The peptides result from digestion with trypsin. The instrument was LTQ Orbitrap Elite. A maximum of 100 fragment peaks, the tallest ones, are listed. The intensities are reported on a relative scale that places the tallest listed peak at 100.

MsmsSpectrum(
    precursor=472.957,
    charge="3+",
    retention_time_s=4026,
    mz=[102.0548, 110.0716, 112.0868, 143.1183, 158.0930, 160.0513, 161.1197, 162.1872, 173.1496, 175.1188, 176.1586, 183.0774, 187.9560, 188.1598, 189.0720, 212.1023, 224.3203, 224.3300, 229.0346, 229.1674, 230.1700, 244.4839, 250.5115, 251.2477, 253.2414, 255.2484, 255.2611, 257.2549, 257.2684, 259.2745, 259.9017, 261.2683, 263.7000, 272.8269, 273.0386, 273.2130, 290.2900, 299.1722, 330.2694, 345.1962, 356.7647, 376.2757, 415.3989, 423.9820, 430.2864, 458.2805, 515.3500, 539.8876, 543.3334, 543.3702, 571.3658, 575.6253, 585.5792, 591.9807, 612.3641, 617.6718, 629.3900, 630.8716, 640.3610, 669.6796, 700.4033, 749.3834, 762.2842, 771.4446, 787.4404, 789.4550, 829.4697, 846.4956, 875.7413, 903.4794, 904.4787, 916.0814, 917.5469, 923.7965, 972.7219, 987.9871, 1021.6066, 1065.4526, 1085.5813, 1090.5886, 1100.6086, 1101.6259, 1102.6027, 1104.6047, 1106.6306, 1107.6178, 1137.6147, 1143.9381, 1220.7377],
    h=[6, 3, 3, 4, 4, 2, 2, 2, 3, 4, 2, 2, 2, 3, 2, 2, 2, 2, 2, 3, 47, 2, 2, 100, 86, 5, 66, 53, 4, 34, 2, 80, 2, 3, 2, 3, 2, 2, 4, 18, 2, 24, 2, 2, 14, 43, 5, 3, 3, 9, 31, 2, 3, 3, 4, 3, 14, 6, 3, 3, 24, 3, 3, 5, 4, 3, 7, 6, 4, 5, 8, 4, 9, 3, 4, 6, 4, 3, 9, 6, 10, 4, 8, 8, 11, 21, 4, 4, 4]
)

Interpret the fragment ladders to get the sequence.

Precursor m/z = 472.957, charge = 3+, neutral mass = 1415.849 Da.

b series (read from the N-terminus; start 1.007, a proton):
b1 345.1962: +344.1889 = D with the terminal +229.16
b2 458.2805: +113.0843 = L/I
b3 571.3658: +113.0853 = L/I
b4 700.4033: +129.0375 = E
b5 771.4446: +71.0413 = A
From the last b ion up to MH+ less water: 627.40 = a gap of unknown composition

Result: [+229.1629]-DLLEA<gap 627.40>, incomplete where a mass is shown. L is written for L/I.

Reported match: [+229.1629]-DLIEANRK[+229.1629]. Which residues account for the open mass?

627.40 = NRK[+229.1629] (calculated 627.402)
Its calculated mass is 1415.850 Da, and the precursor gives 1415.849.

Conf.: secure
Fragment matches: 230.1700 (tag ion) | 458.2805 (b2) | 571.3658 (b3) | 700.4033 (b4) | 376.2757 (y1) | 345.1962 (b1) | 430.2864 (a2) | 629.3900 (y3-NH3) | 543.3702 (a3) | 829.4697 (y5-NH3) | 102.0548 (imm E) | 846.4956 (y5) | 515.3500 (y2-NH3) | 771.4446 (b5) | 112.0868 (imm R-NH3)